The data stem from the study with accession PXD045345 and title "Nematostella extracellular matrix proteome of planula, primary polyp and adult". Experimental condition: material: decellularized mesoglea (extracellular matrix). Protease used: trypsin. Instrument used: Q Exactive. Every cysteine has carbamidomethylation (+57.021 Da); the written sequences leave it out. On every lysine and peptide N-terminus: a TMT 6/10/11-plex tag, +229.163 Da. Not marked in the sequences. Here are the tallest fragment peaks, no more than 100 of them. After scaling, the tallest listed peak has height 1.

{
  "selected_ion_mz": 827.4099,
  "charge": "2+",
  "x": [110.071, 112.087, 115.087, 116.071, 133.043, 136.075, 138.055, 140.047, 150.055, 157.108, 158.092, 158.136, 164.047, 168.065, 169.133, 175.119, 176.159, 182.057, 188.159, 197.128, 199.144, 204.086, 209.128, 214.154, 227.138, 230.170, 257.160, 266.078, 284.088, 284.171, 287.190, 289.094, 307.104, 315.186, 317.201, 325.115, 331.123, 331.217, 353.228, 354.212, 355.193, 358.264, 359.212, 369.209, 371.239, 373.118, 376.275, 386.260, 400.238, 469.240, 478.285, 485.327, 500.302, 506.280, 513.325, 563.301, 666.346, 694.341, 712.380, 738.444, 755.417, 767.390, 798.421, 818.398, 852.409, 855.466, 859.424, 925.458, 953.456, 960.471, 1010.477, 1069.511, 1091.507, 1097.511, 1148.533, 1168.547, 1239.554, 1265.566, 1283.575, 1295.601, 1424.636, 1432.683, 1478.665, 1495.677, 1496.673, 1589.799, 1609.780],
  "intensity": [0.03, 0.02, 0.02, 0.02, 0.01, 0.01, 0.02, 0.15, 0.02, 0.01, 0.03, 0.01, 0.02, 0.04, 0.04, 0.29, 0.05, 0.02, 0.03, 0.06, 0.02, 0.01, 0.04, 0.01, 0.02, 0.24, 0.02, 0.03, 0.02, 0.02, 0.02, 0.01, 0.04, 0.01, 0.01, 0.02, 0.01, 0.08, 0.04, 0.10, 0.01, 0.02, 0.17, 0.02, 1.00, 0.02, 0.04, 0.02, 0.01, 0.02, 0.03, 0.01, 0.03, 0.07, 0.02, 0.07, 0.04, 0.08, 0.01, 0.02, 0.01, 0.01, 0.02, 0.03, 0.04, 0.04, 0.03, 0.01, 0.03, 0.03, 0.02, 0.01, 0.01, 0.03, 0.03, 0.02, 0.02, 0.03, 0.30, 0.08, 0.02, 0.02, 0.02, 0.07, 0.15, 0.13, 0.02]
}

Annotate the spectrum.
175.119 is y1 +R, 371.239 is y3 +PV, 859.424 is y9, 960.471 is y10 +T, 1091.507 is y11 +M, 1148.533 is y12 +G, 1295.601 is y13 +F, 359.212 is b1 +E, 506.280 is b2 +F, 563.301 is b3 +G, 694.341 is b4 +M, 852.409 is b6 +TG, 953.456 is b7 +T, 1010.477 is b8 +G, 1097.511 is b9 +S, 1168.547 is b10 +A, 1283.575 is b11 +D, 157.108 is y1-H2O, 158.092 is y1-NH3, 257.160 is y2-NH3, 353.228 is y3-H2O, 354.212 is y3-NH3, 469.240 is y4-NH3, 1265.566 is b11-H2O, 331.217 is a1, 478.285 is a2, 666.346 is a4, 925.458 is a7, 1069.511 is a9, 818.398 is precursor-H2O²⁺, 169.133 is int. PV-CO, 197.128 is int. PV, 331.123 is int. GSAD, 112.087 is immonium R-NH3, 230.170 is cleaved tag

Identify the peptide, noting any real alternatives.
EFGMTGTGSADPVR
Estimated confidence: 0.99

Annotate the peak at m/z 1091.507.
The peak at m/z 1091.507 belongs to y11, i.e. the last 11 residues (MTGTGSADPVR), charge 1+.

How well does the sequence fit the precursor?
Calculated m/z: 827.4088; error: +1.3 ppm.

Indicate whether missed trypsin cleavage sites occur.
None were missed.